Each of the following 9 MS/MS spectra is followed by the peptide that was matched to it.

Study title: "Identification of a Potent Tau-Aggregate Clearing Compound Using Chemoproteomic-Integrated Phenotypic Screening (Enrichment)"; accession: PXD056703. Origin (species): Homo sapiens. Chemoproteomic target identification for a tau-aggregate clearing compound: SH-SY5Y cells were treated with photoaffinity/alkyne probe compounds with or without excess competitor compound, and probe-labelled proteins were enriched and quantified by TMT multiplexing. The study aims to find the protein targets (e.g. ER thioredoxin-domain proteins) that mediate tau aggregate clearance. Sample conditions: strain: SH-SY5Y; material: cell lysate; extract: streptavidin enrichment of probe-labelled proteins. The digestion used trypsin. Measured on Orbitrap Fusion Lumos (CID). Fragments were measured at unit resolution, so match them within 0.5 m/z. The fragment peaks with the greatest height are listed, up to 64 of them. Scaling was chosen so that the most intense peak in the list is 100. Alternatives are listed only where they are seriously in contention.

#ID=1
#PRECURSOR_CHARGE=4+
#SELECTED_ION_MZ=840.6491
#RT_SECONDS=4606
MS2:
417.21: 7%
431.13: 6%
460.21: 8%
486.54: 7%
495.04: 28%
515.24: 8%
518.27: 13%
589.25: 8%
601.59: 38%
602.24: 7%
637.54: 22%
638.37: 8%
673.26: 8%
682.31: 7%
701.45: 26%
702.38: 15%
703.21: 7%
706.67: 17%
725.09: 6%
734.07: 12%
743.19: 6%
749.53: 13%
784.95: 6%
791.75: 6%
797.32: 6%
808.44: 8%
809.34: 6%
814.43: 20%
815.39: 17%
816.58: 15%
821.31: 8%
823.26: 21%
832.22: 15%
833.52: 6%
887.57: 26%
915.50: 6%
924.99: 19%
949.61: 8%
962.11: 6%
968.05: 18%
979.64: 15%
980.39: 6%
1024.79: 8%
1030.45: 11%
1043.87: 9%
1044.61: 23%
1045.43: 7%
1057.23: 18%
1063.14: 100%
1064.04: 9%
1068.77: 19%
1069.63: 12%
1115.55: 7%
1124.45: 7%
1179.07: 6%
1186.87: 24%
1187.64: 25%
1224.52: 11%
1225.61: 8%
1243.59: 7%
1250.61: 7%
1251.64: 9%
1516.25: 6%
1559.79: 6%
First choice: [TMT6plex]-GVEGELGNEESLDRNEEGLDRNEEGLDR
Confidence: almost certain, 99%
Alternative assignments: none found
Precursor mass error: -1.2 ppm; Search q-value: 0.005; Neutral mass: 3358.567 Da
Identified fragments: 460.21 y4 | 495.04 y8^2 | 515.24 b3 | 589.25 y5 | 601.59 y15^3 | 637.54 y11^2 | 701.45 b5 | 702.38 b5 M+1 | 706.67 y18^3 | 749.53 y19^3 | 823.26 y14^2 | 832.22 y7 | 979.64 b16^2 | 1043.87 b17^2 | 1179.07 y20-18^2 | 1186.87 b20^2 | 1243.59 b10

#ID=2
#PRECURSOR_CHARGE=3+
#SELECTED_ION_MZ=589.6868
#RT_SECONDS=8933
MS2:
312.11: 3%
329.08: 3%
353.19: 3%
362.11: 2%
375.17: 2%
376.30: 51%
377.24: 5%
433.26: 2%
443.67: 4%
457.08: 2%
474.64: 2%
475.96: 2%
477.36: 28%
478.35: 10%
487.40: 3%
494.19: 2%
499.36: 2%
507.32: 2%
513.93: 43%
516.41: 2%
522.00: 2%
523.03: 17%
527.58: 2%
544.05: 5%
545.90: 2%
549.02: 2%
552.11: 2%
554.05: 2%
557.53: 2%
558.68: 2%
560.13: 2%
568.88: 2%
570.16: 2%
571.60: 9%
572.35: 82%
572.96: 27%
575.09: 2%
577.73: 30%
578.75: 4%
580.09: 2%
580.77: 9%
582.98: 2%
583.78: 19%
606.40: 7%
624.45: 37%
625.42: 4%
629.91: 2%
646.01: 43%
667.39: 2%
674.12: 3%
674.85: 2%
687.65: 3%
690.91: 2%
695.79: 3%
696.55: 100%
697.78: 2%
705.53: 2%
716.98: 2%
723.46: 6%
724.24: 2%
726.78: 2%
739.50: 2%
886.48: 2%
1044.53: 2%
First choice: [TMT6plex]-LPVEAFSAVFTK[TMT6plex]
Confidence: almost certain, 99%
Alternative assignments: none found
Precursor mass error: +0.1 ppm; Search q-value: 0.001; Neutral mass: 1766.039 Da
Identified fragments: 376.30 y1 | 377.24 y1 M+1 | 477.36 y2 | 478.35 y2 M+1 | 487.40 b7^2 | 513.93 b8-18^2 | 523.03 b8^2 | 572.35 b9^2 | 583.78 prec-18^3 | 624.45 y3 | 625.42 y3 M+1 | 646.01 b10^2 | 696.55 b11^2 | 705.53 y4-18 | 723.46 y4

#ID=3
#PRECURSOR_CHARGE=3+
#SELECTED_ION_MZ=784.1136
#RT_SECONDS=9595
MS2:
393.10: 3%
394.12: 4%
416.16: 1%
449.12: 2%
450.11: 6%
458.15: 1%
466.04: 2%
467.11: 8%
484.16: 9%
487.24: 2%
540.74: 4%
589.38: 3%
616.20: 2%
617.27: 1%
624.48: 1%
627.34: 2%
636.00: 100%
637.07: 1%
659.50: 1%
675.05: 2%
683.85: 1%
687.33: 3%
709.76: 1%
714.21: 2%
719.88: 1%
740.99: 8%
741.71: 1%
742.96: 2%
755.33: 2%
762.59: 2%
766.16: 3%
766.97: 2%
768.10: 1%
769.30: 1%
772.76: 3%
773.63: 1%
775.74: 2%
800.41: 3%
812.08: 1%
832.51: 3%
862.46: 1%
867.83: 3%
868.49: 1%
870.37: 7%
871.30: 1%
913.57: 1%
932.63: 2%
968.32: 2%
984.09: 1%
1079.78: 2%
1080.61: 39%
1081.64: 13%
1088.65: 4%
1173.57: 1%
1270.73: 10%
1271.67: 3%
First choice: [TMT6plex]-DLPSLDPLPPYILAEAQLR
Confidence: almost certain, 99%
Alternative assignments: none found
Precursor mass error: +1.8 ppm; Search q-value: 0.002; Neutral mass: 2349.319 Da
Identified fragments: 484.16 b7^2 | 589.38 b9^2 | 616.20 y5 | 617.27 y5 M+1 | 636.00 y11^2 | 687.33 y6 | 740.99 y13^2 | 800.41 y7 | 832.51 b13^2 | 870.37 b6 | 871.30 b6 M+1 | 968.32 b16^2 | 1079.78 b18-18^2 | 1080.61 b8 | 1081.64 b8 M+1 | 1088.65 b18^2 | 1270.73 y11 | 1271.67 y11 M+1

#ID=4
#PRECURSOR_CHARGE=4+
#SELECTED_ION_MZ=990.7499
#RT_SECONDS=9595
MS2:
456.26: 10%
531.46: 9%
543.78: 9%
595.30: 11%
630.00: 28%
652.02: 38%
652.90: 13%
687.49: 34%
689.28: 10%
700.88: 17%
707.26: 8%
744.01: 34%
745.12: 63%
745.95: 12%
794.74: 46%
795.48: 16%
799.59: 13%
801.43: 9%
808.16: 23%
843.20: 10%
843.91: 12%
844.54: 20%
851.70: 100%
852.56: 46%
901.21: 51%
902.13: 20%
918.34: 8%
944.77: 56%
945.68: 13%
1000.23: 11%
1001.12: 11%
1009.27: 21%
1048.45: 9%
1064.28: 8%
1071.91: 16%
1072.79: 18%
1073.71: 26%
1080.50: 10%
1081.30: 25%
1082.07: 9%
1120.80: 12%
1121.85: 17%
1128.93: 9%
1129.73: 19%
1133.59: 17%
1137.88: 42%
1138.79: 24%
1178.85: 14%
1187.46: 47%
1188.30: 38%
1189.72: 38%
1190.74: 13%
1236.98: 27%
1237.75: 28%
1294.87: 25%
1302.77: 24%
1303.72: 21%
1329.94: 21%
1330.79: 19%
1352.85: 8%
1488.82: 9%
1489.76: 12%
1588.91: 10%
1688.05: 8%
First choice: [TMT6plex]-LITETNC[Carbamidomethyl]QLWVVEEQSVSQIDGDFEDYK[TMT6plex]R
Confidence: almost certain, 99%
Alternative assignments: none found
Precursor mass error: +1.0 ppm; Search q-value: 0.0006; Neutral mass: 3958.970 Da
Identified fragments: 456.26 b2 | 630.00 y8^2 or y14^3 | 652.02 b9^2 | 687.49 y9^2 | 744.01 y10^2 | 745.12 b10^2 | 794.74 b11^2 | 808.16 y11^2 | 851.70 y12^2 | 901.21 y13^2 | 944.77 y14^2 | 1080.50 b16^2 | 1137.88 y17^2 | 1187.46 y18^2 | 1189.72 b8 | 1190.74 b8 M+1 | 1236.98 y19^2 | 1237.75 b19^2 | 1302.77 b9 | 1303.72 b9 M+1 | 1329.94 y20^2 | 1488.82 b10

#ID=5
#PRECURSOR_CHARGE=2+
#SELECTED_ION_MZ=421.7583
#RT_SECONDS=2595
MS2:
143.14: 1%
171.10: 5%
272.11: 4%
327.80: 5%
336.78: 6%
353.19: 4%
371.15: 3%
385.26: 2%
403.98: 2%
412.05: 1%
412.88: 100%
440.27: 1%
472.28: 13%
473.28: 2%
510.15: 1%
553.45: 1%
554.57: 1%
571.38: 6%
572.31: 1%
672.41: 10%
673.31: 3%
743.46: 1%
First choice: [Acetyl]-IATGGLLR
Confidence: highly likely, 85%
Alternative assignments: none found
Precursor mass error: -0.1 ppm; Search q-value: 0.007; Neutral mass: 841.502 Da
Identified fragments: 385.26 b4 | 412.88 prec-18^2

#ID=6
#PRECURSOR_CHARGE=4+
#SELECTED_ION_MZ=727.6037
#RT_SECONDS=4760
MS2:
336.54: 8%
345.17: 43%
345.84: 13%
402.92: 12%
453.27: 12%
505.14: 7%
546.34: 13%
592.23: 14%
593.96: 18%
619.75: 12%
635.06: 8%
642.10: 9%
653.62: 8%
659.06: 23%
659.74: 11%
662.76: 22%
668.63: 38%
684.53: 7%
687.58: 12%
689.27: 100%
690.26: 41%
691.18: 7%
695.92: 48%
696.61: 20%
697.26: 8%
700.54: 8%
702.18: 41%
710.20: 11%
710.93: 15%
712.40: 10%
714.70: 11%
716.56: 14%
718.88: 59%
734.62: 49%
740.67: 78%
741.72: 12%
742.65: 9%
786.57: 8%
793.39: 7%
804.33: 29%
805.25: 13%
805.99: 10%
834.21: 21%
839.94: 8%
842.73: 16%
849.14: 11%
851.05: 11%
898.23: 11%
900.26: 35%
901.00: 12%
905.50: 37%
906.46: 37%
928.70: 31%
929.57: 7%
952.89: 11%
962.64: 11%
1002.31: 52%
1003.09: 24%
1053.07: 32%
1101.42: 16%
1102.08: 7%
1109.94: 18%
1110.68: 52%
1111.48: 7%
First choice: [TMT6plex]-VGETFHASQPSLTVDGFTDPSNSER
Confidence: almost certain, 99%
Alternative assignments: none found
Precursor mass error: -1.0 ppm; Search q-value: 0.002; Neutral mass: 2906.386 Da
Identified fragments: 345.17 y6^2 | 402.92 y7^2 | 453.27 y8^2 | 505.14 y4 | 592.23 y5 | 593.96 b9^2 | 662.76 y12^2 | 689.27 y6 | 690.26 y6 M+1 | 793.39 b13^2 | 804.33 y7 | 805.25 y7 M+1 | 842.73 b14^2 | 900.26 b15^2 | 905.50 y8 | 928.70 b16^2 | 1002.31 b17^2 | 1109.94 b19^2

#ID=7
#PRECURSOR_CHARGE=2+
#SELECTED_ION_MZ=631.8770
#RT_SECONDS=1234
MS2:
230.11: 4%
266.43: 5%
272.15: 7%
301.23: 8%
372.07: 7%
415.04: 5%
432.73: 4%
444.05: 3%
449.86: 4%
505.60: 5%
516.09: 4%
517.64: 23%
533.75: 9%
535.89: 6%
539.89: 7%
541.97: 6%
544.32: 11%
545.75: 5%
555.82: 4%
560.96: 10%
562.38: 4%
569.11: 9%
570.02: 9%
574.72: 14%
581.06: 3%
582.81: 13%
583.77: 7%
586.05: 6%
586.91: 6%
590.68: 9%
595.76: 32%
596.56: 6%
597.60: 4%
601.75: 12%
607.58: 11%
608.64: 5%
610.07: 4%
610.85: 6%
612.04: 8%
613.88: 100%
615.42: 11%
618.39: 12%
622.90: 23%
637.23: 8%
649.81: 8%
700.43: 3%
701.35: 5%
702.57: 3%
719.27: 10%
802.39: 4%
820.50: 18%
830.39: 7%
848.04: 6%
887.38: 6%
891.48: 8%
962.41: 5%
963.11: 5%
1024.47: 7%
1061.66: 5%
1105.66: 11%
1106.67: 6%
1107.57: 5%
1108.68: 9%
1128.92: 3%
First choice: [TMT6plex]-AAATTGQGK[TMT6plex]
Confidence: almost certain, 99%
Alternative assignments: none found
Precursor mass error: -0.1 ppm; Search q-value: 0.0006; Neutral mass: 1261.739 Da
Identified fragments: 301.23 b1 | 544.32 b4 | 618.39 y4 | 622.90 prec-18^2 | 701.35 y5-18 | 719.27 y5 | 820.50 y6 | 830.39 b7 | 887.38 b8 | 891.48 y7

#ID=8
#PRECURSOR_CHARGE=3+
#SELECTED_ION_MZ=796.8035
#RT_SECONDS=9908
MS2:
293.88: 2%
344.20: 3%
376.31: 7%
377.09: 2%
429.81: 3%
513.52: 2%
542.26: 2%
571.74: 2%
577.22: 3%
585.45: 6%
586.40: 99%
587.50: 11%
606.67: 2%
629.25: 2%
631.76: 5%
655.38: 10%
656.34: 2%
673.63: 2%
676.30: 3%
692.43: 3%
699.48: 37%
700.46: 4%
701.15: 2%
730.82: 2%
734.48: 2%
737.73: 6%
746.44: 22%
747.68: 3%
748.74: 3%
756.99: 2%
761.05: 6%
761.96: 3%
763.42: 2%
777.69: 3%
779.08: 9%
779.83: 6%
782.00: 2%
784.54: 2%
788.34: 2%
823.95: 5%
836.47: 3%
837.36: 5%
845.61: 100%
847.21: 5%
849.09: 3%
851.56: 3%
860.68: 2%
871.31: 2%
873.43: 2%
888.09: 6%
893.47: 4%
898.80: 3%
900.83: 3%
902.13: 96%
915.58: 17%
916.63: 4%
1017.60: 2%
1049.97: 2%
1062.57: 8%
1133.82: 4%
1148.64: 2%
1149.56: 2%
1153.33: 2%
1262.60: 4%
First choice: [TMT6plex]-NPTLFIFAENDVVIPLK[TMT6plex]
Confidence: almost certain, 99%
Alternative assignments: none found
Precursor mass error: +0.7 ppm; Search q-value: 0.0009; Neutral mass: 2387.389 Da
Identified fragments: 344.20 b1 | 376.31 y1 | 542.26 b3 | 586.40 y3 | 587.50 y3 M+1 | 655.38 b4 | 656.34 b4 M+1 | 699.48 y4 | 700.46 y4 M+1 | 746.44 b11^2 | 784.54 b5-18 | 845.61 b13^2 | 902.13 b14^2 | 915.58 b6 | 916.63 b6 M+1 | 1062.57 b7 | 1262.60 b9

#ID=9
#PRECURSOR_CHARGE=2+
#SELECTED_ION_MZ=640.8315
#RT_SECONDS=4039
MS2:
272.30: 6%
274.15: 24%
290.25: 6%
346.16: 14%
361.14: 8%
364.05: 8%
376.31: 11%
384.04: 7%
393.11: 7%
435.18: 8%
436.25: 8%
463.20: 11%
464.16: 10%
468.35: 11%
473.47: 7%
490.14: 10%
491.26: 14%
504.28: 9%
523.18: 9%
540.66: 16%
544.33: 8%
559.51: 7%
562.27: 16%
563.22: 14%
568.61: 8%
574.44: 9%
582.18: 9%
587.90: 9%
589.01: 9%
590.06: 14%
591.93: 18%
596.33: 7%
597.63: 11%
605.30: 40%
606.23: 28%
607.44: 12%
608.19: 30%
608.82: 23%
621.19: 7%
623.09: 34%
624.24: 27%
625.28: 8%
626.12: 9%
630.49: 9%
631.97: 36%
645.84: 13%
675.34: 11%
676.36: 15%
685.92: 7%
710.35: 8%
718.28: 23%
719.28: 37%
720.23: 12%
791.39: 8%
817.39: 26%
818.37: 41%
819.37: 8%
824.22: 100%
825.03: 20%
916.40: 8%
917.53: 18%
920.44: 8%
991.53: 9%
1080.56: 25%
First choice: [TMT6plex]-MEDEGNK[TMT6plex]
Confidence: highly likely, 90%
Alternative assignments: none found
Precursor mass error: +0.0 ppm; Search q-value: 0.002; Neutral mass: 1279.648 Da
Identified fragments: 361.14 b1 | 376.31 y1 | 490.14 b2 or y2 | 605.30 b3 | 631.97 prec-18^2 | 676.36 y4 | 920.44 y6